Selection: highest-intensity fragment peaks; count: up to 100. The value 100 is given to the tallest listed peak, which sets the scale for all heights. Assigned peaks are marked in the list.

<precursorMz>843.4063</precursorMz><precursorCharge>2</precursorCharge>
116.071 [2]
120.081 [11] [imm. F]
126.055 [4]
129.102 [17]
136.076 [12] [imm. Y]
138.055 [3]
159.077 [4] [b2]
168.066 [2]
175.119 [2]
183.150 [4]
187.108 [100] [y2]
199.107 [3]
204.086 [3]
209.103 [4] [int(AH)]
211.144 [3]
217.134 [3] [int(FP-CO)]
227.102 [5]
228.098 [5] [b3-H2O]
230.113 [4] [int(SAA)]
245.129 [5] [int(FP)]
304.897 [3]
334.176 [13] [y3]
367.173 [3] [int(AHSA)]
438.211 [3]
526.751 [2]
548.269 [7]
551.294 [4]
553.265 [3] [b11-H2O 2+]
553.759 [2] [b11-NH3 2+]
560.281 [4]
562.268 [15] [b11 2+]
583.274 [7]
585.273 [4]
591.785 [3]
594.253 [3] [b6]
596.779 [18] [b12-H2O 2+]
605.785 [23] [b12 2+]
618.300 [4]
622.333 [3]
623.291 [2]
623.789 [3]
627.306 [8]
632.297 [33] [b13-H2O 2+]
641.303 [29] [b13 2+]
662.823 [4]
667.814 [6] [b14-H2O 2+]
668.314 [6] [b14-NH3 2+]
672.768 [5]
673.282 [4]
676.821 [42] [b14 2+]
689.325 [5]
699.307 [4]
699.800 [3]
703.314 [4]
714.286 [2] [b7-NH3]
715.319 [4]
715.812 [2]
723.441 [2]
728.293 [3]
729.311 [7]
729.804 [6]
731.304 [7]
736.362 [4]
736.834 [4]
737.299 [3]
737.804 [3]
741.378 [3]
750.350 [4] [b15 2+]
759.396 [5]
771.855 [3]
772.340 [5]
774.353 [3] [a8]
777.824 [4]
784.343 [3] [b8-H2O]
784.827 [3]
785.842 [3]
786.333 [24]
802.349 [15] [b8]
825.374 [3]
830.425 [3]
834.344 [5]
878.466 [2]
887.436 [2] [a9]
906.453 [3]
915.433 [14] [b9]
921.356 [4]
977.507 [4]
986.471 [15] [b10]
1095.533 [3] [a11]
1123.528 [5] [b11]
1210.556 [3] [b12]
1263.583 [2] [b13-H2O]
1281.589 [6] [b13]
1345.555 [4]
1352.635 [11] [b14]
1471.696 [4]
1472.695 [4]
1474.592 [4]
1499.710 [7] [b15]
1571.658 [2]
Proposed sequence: ASSYNAHAIAHSAAFPA
Match probability: 99%
Molecular formula: C75H108N22O23
Error: +1.4 ppm
Share of listed intensity explained: 62%
Protein match: Uncharacterized protein (HERILL_LOCUS5691, A0A7R8ULH2)
Location: 69-85
Measured neutral mass: 1684.798 Da
Order taken from the database: A1-S2, S3-A6, H7-A8, P16-A17

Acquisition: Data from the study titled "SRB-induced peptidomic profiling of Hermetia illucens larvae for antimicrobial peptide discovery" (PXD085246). In terms of species, the sample is from Hermetia illucens. Whole larvae collected 24 h after injection were ground in liquid nitrogen and lysed in 8 M urea with protease inhibitor, sonicated and centrifuged; peptides were collected by ultrafiltration and analysed by EASY-nLC 1200 nanoLC-MS/MS on a Q Exactive HF-X. Experimental condition: material: whole larvae; time: fifth-instar larvae, 24 h after challenge; treatment: untreated control; extract: 8 M urea lysate, ultrafiltration filtrate (peptides). Take into account that no protease digestion was applied to these peptides. These are HCD spectra acquired on Q Exactive HF-X.